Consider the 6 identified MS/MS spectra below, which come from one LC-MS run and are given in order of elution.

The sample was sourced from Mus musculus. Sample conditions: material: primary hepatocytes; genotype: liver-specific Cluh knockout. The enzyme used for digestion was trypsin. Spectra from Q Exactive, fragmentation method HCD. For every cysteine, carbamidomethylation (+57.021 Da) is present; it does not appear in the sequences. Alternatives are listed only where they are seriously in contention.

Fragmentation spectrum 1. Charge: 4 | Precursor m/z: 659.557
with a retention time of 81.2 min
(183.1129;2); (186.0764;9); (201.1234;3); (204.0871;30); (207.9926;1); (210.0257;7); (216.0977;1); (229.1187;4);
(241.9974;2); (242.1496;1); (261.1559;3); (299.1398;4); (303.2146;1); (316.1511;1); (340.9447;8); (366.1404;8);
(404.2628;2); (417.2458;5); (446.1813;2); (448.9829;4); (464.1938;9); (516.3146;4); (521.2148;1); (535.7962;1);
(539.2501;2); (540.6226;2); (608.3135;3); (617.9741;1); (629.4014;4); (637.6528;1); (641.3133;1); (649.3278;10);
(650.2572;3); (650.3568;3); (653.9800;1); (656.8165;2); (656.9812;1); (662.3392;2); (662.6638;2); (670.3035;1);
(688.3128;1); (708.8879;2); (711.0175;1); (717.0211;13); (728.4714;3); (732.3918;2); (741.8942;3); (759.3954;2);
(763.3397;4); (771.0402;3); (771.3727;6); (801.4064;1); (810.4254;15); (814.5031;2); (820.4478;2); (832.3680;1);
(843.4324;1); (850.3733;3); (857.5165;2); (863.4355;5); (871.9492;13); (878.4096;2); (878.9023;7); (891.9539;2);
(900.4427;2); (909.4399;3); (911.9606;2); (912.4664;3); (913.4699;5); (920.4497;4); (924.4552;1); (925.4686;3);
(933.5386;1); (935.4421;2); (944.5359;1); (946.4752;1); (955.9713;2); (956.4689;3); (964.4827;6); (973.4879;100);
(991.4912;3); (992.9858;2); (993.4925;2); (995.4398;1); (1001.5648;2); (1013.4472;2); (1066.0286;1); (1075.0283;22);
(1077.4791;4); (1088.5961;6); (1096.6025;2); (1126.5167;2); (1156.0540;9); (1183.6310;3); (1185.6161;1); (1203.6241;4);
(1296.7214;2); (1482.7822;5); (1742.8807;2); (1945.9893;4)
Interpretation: YYHGELSYLN[+892.3172]VTRK
Estimated confidence: 90%
Monoisotopic mass: 2634.1960 Da
Assignments: {"303.21": "y2 +RK", "404.26": "y3 +T", "708.89": "y12++", "464.19": "b3 +YYH", "521.21": "b4 +G", "650.26": "b5 +E", "763.34": "b6 +L", "850.37": "b7 +S", "1013.45": "b8 +Y", "1126.52": "b9 +L", "446.18": "b3-H2O", "832.37": "b7-H2O", "299.14": "a2", "186.08": "oxonium HexNAc-H2O", "204.09": "oxonium HexNAc", "366.14": "oxonium HexHexNAc", "649.33": "Y1+++", "717.02": "Y2+++", "771.04": "Y3+++", "871.95": "Y0++", "973.49": "Y1++", "1075.03": "Y2++", "1156.05": "Y3++", "1742.88": "Y0", "183.11": "internal LS-H2O", "201.12": "internal LS", "771.37": "Y3+++ iso1"}

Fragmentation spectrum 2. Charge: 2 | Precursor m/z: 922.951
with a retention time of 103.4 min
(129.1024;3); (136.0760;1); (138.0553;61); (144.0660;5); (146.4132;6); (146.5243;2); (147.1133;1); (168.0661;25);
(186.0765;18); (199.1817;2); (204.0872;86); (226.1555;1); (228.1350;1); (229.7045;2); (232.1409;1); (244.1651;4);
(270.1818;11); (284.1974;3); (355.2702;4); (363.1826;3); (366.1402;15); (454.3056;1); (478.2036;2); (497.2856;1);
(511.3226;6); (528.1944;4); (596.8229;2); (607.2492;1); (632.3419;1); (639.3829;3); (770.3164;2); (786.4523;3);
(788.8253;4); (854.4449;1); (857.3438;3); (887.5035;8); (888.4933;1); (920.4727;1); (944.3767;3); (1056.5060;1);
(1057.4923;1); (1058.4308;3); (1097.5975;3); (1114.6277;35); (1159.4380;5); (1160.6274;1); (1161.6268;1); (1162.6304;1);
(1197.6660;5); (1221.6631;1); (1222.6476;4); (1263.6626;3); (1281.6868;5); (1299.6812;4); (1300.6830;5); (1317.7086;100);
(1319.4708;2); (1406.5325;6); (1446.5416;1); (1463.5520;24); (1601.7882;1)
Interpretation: N[+730.2644]LTFQGPLPK
Estimated confidence: 90%
Monoisotopic mass: 1843.8826 Da | Species: Mus musculus
Assignments: {"147.11": "y1 +K", "244.17": "y2 +P", "454.31": "y4 +PL", "511.32": "y5 +G", "639.38": "y6 +Q", "786.45": "y7 +F", "887.50": "y8 +T", "228.14": "b2 +NL", "129.10": "y1-H2O", "226.16": "y2-H2O", "854.44": "b8-NH3", "138.06": "oxonium HexNAc fragment", "144.07": "oxonium HexNAc fragment", "168.07": "oxonium HexNAc-2H2O", "186.08": "oxonium HexNAc-H2O", "204.09": "oxonium HexNAc", "366.14": "oxonium HexHexNAc", "528.19": "oxonium Hex2HexNAc", "1114.63": "Y0", "1317.71": "Y1"}

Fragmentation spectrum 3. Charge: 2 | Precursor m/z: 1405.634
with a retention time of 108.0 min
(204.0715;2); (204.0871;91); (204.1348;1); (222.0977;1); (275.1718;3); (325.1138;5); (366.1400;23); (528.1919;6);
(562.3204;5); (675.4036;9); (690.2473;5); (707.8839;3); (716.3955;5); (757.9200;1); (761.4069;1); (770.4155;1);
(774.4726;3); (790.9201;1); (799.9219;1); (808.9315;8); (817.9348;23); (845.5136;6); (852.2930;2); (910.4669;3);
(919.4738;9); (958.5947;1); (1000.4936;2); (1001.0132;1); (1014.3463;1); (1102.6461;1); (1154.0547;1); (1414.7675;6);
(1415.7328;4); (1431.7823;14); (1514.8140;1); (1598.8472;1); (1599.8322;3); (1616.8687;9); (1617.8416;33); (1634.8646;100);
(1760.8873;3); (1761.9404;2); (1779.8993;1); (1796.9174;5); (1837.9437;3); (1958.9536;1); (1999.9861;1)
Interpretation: QSN[+1378.4757]GSIAVISSLAGK
Estimated confidence: 90%
Monoisotopic mass: 2809.2486 Da | Species: Mus musculus
Assignments: {"204.13": "y2 +GK", "275.17": "y3 +A", "562.32": "y6 +SSL", "675.40": "y7 +I", "774.47": "y8 +V", "845.51": "y9 +A", "958.59": "y10 +I", "1102.65": "y12 +GS", "204.09": "oxonium HexNAc", "366.14": "oxonium HexHexNAc", "528.19": "oxonium Hex2HexNAc", "716.40": "Y0++", "817.93": "Y1++", "919.47": "Y2++", "1000.49": "Y3++", "1431.78": "Y0", "1634.86": "Y1", "1837.94": "Y2", "1999.99": "Y3"}

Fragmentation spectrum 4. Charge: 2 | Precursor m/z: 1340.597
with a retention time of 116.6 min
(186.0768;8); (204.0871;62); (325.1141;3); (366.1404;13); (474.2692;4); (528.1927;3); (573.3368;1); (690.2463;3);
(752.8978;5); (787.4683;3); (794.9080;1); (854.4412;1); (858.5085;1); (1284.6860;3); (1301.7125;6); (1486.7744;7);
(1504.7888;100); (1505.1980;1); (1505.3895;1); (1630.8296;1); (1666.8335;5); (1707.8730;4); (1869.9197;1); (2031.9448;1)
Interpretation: EN[+1378.4757]VTATLVELGR
Estimated confidence: 90%
Monoisotopic mass: 2679.1744 Da
Assignments: {"474.27": "y4", "573.34": "y5 +V", "787.47": "y7 +TL", "858.51": "y8 +A", "186.08": "oxonium HexNAc-H2O", "204.09": "oxonium HexNAc", "366.14": "oxonium HexHexNAc", "528.19": "oxonium Hex2HexNAc", "752.90": "Y1++", "854.44": "Y2++", "1301.71": "Y0", "1504.79": "Y1", "1707.87": "Y2", "1869.92": "Y3", "2031.94": "Y4"}

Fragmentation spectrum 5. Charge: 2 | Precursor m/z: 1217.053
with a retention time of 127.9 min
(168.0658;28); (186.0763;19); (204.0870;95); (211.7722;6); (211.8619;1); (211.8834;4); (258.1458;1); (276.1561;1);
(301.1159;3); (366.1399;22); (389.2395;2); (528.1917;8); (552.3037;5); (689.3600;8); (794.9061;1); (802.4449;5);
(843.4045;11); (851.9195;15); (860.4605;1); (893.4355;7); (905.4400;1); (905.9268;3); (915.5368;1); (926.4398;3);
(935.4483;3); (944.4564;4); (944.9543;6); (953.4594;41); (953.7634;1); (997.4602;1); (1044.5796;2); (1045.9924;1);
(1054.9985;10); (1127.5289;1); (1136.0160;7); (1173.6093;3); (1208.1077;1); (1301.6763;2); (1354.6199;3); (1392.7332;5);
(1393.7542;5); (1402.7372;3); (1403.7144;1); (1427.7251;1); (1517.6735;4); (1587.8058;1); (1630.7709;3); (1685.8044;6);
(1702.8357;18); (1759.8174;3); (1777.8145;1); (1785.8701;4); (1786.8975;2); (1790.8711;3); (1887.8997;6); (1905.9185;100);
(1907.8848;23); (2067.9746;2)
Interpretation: DN[+730.2644]ATQEEILHYLEK
Estimated confidence: 90%
Monoisotopic mass: 2432.0854 Da | Species: Mus musculus
Assignments: {"276.16": "y2 +EK", "389.24": "y3 +L", "552.30": "y4 +Y", "689.36": "y5 +H", "802.44": "y6 +L", "915.54": "y7 +I", "1044.58": "y8 +E", "1173.61": "y9 +E", "1301.68": "y10 +Q", "1402.74": "y11 +T", "1587.81": "y13 +NA", "301.12": "b3 +DNA", "258.15": "y2-H2O", "997.46": "b9-NH3", "168.07": "oxonium HexNAc-2H2O", "186.08": "oxonium HexNAc-H2O", "204.09": "oxonium HexNAc", "366.14": "oxonium HexHexNAc", "528.19": "oxonium Hex2HexNAc", "851.92": "Y0++", "953.46": "Y1++", "1055.00": "Y2++", "1136.02": "Y3++", "1702.84": "Y0", "1905.92": "Y1"}

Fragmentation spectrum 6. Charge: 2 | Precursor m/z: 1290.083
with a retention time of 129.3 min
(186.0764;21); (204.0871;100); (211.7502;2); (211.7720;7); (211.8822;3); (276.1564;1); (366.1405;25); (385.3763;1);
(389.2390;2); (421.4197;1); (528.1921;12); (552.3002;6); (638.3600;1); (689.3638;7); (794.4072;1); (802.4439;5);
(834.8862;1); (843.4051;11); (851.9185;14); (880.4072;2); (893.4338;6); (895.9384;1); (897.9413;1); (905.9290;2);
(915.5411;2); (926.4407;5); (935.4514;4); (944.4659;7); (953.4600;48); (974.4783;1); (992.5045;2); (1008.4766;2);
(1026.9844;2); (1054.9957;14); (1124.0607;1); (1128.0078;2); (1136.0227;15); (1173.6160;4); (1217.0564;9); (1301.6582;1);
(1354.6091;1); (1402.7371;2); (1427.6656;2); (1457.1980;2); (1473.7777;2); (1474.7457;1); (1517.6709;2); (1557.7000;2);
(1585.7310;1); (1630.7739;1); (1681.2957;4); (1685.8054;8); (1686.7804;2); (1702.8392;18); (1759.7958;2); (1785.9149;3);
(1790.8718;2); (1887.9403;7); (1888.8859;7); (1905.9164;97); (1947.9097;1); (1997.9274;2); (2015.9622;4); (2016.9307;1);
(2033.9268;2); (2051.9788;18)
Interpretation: DN[+876.3223]ATQEEILHYLEK
Estimated confidence: 90%
Monoisotopic mass: 2578.1433 Da | Species: Mus musculus
Assignments: {"276.16": "y2 +EK", "389.24": "y3 +L", "552.30": "y4 +Y", "689.36": "y5 +H", "802.44": "y6 +L", "915.54": "y7 +I", "1173.62": "y9 +EE", "1301.66": "y10 +Q", "1402.74": "y11 +T", "1473.78": "y12 +A", "794.41": "y13++ +N", "1427.67": "b12", "186.08": "oxonium HexNAc-H2O", "204.09": "oxonium HexNAc", "366.14": "oxonium HexHexNAc", "528.19": "oxonium Hex2HexNAc", "851.92": "Y0++", "953.46": "Y1++", "1055.00": "Y2++", "1128.01": "Y2+Fuc++", "1136.02": "Y3++", "1217.06": "Y4++", "1702.84": "Y0", "1905.92": "Y1", "2051.98": "Y1+Fuc"}